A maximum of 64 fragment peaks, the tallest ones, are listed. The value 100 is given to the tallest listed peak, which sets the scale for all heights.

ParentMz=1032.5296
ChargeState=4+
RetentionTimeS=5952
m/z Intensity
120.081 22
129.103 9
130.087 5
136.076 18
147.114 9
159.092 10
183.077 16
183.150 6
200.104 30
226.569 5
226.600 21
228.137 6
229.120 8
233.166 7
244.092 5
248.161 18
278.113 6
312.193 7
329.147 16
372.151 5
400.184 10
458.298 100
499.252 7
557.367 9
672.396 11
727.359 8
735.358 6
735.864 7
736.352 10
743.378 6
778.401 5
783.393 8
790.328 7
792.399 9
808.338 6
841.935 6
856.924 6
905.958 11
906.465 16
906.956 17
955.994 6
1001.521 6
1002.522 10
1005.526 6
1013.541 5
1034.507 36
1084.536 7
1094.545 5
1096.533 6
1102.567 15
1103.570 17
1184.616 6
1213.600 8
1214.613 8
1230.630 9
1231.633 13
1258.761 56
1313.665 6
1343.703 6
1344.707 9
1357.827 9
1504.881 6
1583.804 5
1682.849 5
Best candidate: AQEAVVN[Ammonia-loss]GRPFSETLVEVLYNINEQLQTDDVDVPLTK [0.30]; or none of these [0.70]
Measured neutral mass: 4126.089 Da
Fragment assignments: 147.11: y1, 248.16: y2, 458.30: y4, 557.37: y5, 672.40: y6, 1001.52: y9, 1102.57: y10, 1230.63: y11, 1343.70: y12, 200.10: b2, 329.15: b3, 400.18: b4, 499.25: b5, 735.36: b14^2+, 905.96: b17^2+, 129.10: y1-18, 130.09: y1-17, 1213.60: y11-17, 792.40: y14-17^2+, 1214.61: y21-18^2+, 183.08: b2-17, 783.39: b15-17^2+, 228.14: int. NI, 229.12: int. VE, 244.09: int. NE, 278.11: int. YN, 312.19: int. PLT, 372.15: int. NEQ, 120.08: immonium F, 136.08: immonium Y, 735.86: b14^2+ iso1, 906.47: b17^2+ iso1, 1103.57: y10 iso1, 1231.63: y11 iso1, 1344.71: y12 iso1

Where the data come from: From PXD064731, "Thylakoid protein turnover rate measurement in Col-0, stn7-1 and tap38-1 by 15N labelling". Sampled organism(s): Arabidopsis thaliana. The sample: strain: Col-0; genotype: wild type; treatment: 15N metabolic labelling. Digestion was done with trypsin. Instrument: Orbitrap Exploris 240 (fragmentation by HCD).